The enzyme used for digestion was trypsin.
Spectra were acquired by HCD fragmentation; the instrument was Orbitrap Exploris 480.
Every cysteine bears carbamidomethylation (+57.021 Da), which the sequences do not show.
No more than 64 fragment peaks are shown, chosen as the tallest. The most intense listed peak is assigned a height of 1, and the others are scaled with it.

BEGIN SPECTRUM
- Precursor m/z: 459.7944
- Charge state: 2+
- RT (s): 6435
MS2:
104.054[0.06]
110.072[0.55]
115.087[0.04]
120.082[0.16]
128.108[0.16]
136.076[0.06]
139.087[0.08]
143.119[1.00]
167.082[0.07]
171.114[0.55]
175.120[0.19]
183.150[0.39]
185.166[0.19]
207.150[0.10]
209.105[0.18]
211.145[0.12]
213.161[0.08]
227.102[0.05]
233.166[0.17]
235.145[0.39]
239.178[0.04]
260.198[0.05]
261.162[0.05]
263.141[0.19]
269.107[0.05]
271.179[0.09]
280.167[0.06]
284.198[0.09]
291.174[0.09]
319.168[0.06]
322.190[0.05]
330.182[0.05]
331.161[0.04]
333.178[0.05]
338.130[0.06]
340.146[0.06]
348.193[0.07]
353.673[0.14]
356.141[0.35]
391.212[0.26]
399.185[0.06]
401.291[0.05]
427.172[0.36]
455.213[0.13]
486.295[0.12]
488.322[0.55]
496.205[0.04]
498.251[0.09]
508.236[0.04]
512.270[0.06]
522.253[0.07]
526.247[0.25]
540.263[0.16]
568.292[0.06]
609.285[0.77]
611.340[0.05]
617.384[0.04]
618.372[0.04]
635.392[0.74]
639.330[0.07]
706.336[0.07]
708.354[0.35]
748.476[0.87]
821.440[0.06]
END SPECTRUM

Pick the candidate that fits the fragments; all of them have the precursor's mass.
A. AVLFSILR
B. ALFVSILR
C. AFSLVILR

Candidate A, AVLFSILR. Matching the b and y ions to the spectrum gives 7 for A, 3 for B and 2 for C.

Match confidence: very strong, 99%
Fragment ions: 120.082 = imm F | 143.119 = a_2 | 171.114 = b_2 | 175.120 = y_1 | 271.179 = y_2-NH3 | 284.198 = b_3 | 330.182 = internal LFS-H2O | 348.193 = internal LFS | 401.291 = y_3 | 488.322 = y_4 | 617.384 = y_5-H2O | 635.392 = y_5 | 748.476 = y_6